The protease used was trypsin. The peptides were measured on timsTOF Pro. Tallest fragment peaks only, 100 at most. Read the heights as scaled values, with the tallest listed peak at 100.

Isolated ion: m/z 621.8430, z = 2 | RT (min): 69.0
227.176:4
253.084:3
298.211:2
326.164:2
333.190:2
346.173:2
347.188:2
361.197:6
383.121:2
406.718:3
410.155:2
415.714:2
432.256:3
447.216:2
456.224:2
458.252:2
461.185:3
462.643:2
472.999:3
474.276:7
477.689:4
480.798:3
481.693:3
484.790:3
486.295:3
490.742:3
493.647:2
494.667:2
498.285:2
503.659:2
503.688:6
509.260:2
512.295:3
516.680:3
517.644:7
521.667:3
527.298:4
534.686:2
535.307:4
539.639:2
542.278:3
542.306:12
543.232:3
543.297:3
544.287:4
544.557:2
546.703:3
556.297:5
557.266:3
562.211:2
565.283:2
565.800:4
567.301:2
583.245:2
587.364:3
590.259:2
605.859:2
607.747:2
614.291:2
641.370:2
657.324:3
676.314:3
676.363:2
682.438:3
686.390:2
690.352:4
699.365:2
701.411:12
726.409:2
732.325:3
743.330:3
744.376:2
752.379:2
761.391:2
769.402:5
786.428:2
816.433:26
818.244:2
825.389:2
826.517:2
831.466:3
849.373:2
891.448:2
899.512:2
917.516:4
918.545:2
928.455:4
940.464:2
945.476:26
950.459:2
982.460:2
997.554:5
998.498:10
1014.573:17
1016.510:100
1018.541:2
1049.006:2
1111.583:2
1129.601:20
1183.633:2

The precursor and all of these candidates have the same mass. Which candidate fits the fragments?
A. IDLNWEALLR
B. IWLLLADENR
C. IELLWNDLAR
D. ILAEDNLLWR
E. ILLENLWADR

ILAEDNLLWR, listed as D. The b and y ions that match come to 2 for A, 2 for B, 3 for C, 12 for D and 3 for E.

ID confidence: very high
Peaks accounted for: [(361.197, "y2"), (474.276, "y3"), (587.364, "y4"), (701.411, "y5"), (816.433, "y6"), (945.476, "y7"), (1016.510, "y8"), (1129.601, "y9"), (227.176, "b2"), (298.211, "b3"), (542.278, "b5"), (769.402, "b7"), (928.455, "y7-NH3"), (998.498, "y8-H2O"), (1111.583, "y9-H2O"), (556.297, "y9-H2O 2+"), (752.379, "b7-NH3"), (527.298, "int NLLW")]